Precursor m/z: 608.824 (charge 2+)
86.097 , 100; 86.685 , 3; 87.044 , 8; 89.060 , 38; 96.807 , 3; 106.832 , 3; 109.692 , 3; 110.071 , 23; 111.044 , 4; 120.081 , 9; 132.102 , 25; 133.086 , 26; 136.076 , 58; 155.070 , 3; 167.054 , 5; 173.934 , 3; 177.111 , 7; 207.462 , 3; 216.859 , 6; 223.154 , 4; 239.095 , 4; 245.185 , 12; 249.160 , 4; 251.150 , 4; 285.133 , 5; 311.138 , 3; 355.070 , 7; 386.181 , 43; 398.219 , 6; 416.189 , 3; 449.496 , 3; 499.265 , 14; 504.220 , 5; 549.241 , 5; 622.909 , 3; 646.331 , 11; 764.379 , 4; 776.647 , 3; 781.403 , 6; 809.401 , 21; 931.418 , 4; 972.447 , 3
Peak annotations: 86.097 (imm. L/I) | 110.071 (imm. H) | 120.081 (imm. F) | 132.102 (y1) | 136.076 (imm. Y) | 223.154 (internal-HI-CO) | 245.185 (y2) | 251.150 (internal-HI) | 285.133 (internal-FH) | 311.138 (internal-FY) | 386.181 (b3) | 398.219 (internal-FHI) | 499.265 (b4) | 646.331 (b5) | 781.403 (a6) | 809.401 (b6) | 972.447 (b7)
ID: TFHIFYYLI [0.50] / TFHIFYYLL [0.50]

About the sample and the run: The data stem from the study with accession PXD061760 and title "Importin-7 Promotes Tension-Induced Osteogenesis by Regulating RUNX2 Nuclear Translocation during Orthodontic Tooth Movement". The specimen is from Rattus norvegicus. Conditions of this sample: material: bone marrow mesenchymal stem cells (lysate); pull-down: anti-IPO7 antibody; extract: immunoprecipitate. The protein sample was treated with trypsin for digestion. MS used: Q Exactive. The software merged each recognised isotope cluster into one peak at charge 1.